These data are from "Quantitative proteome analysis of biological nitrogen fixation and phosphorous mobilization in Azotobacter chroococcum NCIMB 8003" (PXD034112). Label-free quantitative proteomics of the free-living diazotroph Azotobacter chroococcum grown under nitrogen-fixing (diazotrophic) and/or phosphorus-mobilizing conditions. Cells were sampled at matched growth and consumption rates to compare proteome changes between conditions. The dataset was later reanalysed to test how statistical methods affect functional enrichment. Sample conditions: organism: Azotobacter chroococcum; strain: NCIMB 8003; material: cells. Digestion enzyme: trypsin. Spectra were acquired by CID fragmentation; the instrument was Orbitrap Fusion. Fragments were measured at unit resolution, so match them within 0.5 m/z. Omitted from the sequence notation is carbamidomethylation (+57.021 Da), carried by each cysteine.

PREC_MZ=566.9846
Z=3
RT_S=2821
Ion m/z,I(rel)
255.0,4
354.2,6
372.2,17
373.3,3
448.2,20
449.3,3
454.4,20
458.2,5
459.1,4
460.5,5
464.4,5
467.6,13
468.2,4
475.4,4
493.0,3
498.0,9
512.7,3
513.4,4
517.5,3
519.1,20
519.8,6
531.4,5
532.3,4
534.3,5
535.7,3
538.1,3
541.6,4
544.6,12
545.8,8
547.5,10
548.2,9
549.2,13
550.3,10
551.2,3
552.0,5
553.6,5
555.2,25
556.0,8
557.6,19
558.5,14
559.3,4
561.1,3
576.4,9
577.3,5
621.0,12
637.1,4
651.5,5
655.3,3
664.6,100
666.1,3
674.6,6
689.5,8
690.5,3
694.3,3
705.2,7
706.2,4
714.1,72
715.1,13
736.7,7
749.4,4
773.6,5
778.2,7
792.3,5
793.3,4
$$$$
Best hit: GSKVSFGEFALKSVSR
Confidence: firm, 99%
Formula: C76H123N21O23
Monoisotopic mass: 1697.9101 Da
Error: +12.9 ppm
Intensity explained: 51%
Explained peaks: [(664.6, "y12²⁺"), (714.1, "y13²⁺"), (448.2, "y4"), (454.4, "y8²⁺"), (519.1, "y9²⁺ or y14³⁺"), (372.2, "b4"), (621.0, "y11²⁺"), (547.5, "y10²⁺"), (576.4, "y5"), (548.2, "y15³⁺"), (689.5, "y6"), (577.3, "y5+i"), (792.3, "b8"), (449.3, "y4+i"), (690.5, "y6+i"), (373.3, "b4+i")]